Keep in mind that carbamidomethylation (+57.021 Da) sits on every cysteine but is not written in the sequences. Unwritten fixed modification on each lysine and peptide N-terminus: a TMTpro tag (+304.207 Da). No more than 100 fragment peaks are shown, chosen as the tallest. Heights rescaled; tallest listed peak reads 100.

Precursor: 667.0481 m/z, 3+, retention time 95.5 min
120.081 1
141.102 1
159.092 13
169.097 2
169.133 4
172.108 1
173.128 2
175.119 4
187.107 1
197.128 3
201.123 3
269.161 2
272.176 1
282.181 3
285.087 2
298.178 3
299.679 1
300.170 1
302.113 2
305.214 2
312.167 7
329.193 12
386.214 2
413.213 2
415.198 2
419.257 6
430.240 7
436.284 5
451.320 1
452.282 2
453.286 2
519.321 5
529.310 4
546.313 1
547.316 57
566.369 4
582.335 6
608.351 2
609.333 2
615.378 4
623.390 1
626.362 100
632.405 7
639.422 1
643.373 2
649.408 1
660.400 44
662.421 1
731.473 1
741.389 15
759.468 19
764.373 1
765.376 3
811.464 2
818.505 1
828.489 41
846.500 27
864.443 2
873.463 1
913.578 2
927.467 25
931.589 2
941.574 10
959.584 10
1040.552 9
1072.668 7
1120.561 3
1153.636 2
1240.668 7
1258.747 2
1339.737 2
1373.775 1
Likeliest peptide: NQIVSLLWDPVTPGR (0.99)
PTMs: only the fixed ones
Chemical formula: C85[13C]7H148N22[15N]2O25
Monoisotopic mass: 1998.1223 Da
Mass error: +0.1 ppm
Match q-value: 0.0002
Order taken from the database: P13-G14
Matched peaks: y1 = 175.12, y3 = 329.19, y4 = 430.24, y5 = 529.31, y6 = 626.36, y7 = 741.39, y8 = 927.47, y9 = 1040.55, y10 = 1153.64, y11 = 1240.67, y12 = 1339.74, b1 = 419.26, b2 = 547.32, b3 = 660.40, b4 = 759.47, b5 = 846.50, b6 = 959.58, b7 = 1072.67, b8 = 1258.75, b9 = 1373.78, y3-NH3 = 312.17, y4-NH3 = 413.21, y6-H2O = 608.35, y6-NH3 = 609.33, b3-NH3 = 643.37, b5-H2O = 828.49, b6-H2O = 941.57, a2 = 519.32, a3 = 632.41, a4 = 731.47, a5 = 818.51, a6 = 931.59, int(VS-H2O) = 169.10, int(PV-CO) = 169.13, int(SL-CO) = 173.13, int(VS) = 187.11, int(PV) = 197.13, int(SL) = 201.12, int(LW-CO) = 272.18, int(PVT) = 298.18, int(LW) = 300.17, int(WD) = 302.11, int(LWD) = 415.20, Imm-W = 159.09, cleaved tag = 305.21

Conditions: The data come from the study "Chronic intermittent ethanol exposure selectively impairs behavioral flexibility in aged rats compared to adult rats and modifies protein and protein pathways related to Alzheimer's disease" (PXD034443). Sample from Rattus norvegicus. Recorded for this sample: material: hippocampus; time: young adult (8 weeks old at start); tmt mix: ethanol gavage and water gavage rats; fraction: 17. Enzymatic digestion was performed using trypsin. The mass spectrometer was Q Exactive HF.